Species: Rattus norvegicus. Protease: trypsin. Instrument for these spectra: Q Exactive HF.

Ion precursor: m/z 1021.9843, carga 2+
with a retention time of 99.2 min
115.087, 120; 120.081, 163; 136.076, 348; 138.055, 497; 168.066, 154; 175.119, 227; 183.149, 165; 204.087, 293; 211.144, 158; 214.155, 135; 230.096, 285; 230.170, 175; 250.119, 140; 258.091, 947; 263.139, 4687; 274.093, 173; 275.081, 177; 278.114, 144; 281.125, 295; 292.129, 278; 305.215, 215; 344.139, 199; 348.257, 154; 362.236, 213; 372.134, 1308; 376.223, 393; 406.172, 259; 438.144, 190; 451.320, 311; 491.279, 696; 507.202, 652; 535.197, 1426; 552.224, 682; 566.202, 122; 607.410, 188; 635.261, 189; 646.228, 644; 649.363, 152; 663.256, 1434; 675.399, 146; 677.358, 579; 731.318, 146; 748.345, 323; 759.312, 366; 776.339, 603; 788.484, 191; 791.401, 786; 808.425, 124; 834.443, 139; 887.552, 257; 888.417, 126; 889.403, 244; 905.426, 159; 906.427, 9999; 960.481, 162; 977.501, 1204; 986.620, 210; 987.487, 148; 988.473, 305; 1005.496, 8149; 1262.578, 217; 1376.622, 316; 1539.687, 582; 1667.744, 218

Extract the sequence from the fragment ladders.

The precursor ion (m/z 1021.9843, charge 2+) has a neutral mass of 2041.954 Da.

b ions in order from the N-terminus, measured from a proton (1.007):
b1 362.236: +361.229 = G with the terminal +304.21
b2 491.279: +129.043 = E
b3 677.358: +186.079 = W
b4 791.401: +114.043 = N
b5 906.427: +115.026 = D
b6 1005.496: +99.069 = V
b8 1262.578: +257.082 = a mass that would fit C(+57.02) + P, or E + Q
b9 1376.622: +114.044 = N
b10 1539.687: +163.065 = Y
b11 1667.744: +128.057 = Q
Gap from the last b ion to MH+ - H2O: 357.21 = an unassigned stretch

Sequence with mass gaps: (tmtpro)-GEWNDV{257.082}NYQ{357.21}.

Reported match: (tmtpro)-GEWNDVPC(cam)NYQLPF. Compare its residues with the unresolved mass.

257.082: PC(cam), 257.083 by calculation
357.21: LPF, 357.205 by calculation
Total: 2041.953 Da calculated, 2041.954 Da from the precursor.

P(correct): 0.99
Ions assigned: 120.081 imm F, 136.076 imm Y, 183.149 internal LP-CO, 211.144 internal LP, 230.096 internal PC(cam)-CO, 250.119 internal NY-CO, 258.091 internal PC(cam), 263.139 y2, 275.081 internal C(cam)N, 278.114 internal NY, 292.129 internal YQ, 305.215 intact tag, 362.236 b1, 372.134 internal PC(cam)N, 376.223 y3, 406.172 internal NYQ, 438.144 internal C(cam)NY, 491.279 b2, 535.197 internal PC(cam)NY, 566.202 internal C(cam)NYQ, 649.363 a3, 663.256 internal PC(cam)NYQ, 677.358 b3, 776.339 internal PC(cam)NYQL, 791.401 b4, 888.417 b5-H2O, 889.403 b5-NH3, 906.427 b5, 977.501 a6, 987.487 b6-H2O, 988.473 b6-NH3, 1005.496 b6, 1262.578 b8, 1376.622 b9, 1539.687 b10, 1667.744 b11